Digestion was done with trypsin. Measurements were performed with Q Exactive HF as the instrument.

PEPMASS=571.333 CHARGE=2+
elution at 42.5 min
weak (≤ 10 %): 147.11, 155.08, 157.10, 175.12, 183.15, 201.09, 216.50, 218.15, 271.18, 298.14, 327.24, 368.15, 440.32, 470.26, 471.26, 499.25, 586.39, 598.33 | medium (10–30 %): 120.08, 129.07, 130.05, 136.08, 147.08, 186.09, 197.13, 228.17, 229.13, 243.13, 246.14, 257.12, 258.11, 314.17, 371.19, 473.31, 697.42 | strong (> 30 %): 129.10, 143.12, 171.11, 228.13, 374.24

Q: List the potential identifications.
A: {"AVGAGAELVKVQ": 0.99}

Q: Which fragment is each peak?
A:
143.12 → a2
129.10 → int(VG-CO)
374.24 → y3
228.13 → b3
171.11 → b2
228.17 → int(VK)
147.08 → y1
473.31 → y4
246.14 → y2
130.05 → y1-NH3
129.07 → y1-H2O
371.19 → int(GAEL)
186.09 → int(GAG)
257.12 → int(GAGA)
243.13 → int(EL)
314.17 → int(AEL)
697.42 → y6-H2O
586.39 → y5
157.10 → int(VG)
201.09 → int(AE)
440.32 → int(LVKV)
327.24 → int(VKV)